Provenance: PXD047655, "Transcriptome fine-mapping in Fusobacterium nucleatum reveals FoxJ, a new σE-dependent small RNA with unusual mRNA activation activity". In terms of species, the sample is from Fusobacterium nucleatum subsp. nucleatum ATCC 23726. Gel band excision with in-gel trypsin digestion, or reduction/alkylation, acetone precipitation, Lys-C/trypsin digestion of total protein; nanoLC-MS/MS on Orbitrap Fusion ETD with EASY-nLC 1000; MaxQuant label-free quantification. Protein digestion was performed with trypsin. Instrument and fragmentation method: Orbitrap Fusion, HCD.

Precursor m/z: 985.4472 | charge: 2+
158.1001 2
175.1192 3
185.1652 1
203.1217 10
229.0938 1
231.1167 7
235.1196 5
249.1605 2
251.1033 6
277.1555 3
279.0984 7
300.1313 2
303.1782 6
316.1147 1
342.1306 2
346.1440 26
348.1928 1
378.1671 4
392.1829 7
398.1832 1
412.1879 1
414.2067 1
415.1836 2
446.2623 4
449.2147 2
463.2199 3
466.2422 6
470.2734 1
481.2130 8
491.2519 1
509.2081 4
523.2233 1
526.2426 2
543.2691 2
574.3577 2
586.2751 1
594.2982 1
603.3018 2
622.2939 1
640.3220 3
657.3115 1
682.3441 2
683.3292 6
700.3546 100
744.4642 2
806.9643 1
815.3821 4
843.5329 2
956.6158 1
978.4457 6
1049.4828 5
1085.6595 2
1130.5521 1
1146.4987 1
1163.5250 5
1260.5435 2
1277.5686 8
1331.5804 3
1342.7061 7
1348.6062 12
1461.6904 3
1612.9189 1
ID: MVDYLANNAYDPHYGAR - 99%
Mods: none; Mass error: +0.5 ppm; Explained intensity: 86%; Protein's organism: Fusobacterium nucleatum; Order not fixed by the main ion series: M1-V2, G15-A16
Ion assignments: 175.12 y1 | 203.12 a2 | 229.09 internal NN | 231.12 b2 | 235.12 internal PH | 249.16 internal YL-28 | 251.10 internal DY-28 | 277.16 internal YL | 279.10 internal DY | 300.13 internal ANN | 303.18 y3 | 346.14 b3 | 348.19 internal YLA | 378.17 internal VDY | 392.18 internal DYL | 398.18 internal PHY | 449.21 y4-17 | 463.22 internal DYLA | 466.24 y4 | 481.21 y8-17(2+) | 491.25 internal VDYL | 509.21 b4 | 526.24 internal PHYGA | 586.28 y5-17 | 594.30 a5 | 603.30 y5 | 622.29 b5 | 683.33 y6-17 | 700.35 y6 | 815.38 y7 | 978.45 y8 | 1049.48 y9 | 1146.50 y10-17 | 1163.53 y10 | 1260.54 y11-17 | 1277.57 y11 | 1331.58 y12-17 | 1348.61 y12 | 1461.69 y13